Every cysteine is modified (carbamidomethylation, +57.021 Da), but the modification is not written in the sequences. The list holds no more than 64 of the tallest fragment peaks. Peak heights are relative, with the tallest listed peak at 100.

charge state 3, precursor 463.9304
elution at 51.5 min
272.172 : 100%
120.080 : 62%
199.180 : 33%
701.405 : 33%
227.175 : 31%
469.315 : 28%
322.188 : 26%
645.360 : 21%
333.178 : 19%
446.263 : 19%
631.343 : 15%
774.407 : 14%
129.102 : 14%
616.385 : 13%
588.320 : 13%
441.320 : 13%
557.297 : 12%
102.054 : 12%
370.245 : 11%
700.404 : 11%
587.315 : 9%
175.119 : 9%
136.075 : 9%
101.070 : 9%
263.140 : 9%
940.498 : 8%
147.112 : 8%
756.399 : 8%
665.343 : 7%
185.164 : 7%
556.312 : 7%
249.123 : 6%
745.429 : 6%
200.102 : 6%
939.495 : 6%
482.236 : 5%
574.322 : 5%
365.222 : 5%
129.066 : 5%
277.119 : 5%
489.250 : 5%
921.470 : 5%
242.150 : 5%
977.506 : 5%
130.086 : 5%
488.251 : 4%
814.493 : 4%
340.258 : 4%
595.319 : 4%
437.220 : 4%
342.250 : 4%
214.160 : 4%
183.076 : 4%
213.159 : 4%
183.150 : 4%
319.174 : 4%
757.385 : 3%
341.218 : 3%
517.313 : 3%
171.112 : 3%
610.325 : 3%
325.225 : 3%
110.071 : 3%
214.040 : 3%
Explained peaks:
- 147.11: y1
- 333.18: y3
- 446.26: y4
- 574.32: y5
- 645.36: y6
- 774.41: y7
- 921.47: y8
- 631.34: y12^2
- 370.25: b4
- 469.32: b5
- 616.39: b6
- 745.43: b7
- 129.10: y1-H2O
- 130.09: y1-NH3
- 556.31: y5-H2O
- 557.30: y5-NH3
- 756.40: y7-H2O
- 587.32: y11-NH3^2
- 120.08: b3-H2O^2
- 342.25: a4
- 441.32: a5
- 242.15: internal AGL
- 341.22: internal AGLV
- 101.07: immonium Q
- 102.05: immonium E
Top candidate: KAGLVFEAQLGEK 99%
Modifications: none; Theoretical neutral mass: 1388.7664 Da; Precursor error: +2.2 ppm; Explained intensity: 45%; Observed mass: 1388.769 Da; Order taken from the database: A2-L4, G11-E12

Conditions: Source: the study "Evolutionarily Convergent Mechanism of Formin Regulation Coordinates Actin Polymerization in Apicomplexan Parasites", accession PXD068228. The sample comes from Toxoplasma gondii ME49. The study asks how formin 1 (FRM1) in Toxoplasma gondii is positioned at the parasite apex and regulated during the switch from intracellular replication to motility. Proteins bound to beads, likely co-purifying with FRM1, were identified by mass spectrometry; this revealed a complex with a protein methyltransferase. The sample: strain: ME49; extract: in-gel tryptic digest. The proteins were cleaved with trypsin. Recorded on Orbitrap Eclipse.